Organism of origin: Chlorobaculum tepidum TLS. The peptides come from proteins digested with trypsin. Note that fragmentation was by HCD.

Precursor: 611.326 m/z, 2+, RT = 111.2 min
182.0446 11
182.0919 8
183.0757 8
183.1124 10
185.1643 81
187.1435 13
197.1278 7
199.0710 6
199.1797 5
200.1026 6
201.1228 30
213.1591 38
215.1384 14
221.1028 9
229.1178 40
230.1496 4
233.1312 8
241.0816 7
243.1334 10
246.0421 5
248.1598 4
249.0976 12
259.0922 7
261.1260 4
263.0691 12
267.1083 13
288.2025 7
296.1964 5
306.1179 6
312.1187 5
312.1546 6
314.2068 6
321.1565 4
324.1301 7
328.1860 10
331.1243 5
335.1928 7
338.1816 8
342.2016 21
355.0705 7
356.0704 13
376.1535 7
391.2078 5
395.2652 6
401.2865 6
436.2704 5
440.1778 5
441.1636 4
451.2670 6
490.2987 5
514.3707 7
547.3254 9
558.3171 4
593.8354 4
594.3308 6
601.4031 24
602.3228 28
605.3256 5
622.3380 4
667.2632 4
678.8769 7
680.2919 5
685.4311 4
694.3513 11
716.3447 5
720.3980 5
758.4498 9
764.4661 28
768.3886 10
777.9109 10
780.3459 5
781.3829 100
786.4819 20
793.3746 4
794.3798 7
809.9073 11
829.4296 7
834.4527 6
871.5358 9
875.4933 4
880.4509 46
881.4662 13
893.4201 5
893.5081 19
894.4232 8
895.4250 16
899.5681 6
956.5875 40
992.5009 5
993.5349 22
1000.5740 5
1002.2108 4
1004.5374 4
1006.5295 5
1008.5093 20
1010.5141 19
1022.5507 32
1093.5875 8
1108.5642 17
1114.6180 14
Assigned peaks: 201.1228 [a2]; 229.1178 [b2]; 314.2068 [a3]; 321.1565 [y2-NH3]; 328.1860 [DLV internal]; 331.1243 [SNE internal]; 338.1816 [y2]; 342.2016 [b3]; 451.2670 [y3]; 602.3228 [precursor-H2O++]; 694.3513 [y5]; 781.3829 [y6]; 880.4509 [y7]; 993.5349 [y8]; 1108.5642 [y9]
What it could be: {"LDLVSNELYR": "98%"}
PTMs: none | Formula: C54H88N14O18 | Theoretical neutral mass: 1220.6401 Da | Intensity explained: 29% | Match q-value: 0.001 | Observed mass: 1220.637 Da | Order taken from the database: N6-E7, Y9-R10
Another precursor seems to contribute: QAEEYSLLLR, 2+, precursor 611.33. Ions: 200.1026 [b2]; 288.2025 [y2]; 401.2865 [y3]; 514.3707 [y4]; 601.4031 [y5]; 764.4661 [y6]; 893.5081 [y7]; 1022.5507 [y8]; 1093.5875 [y9]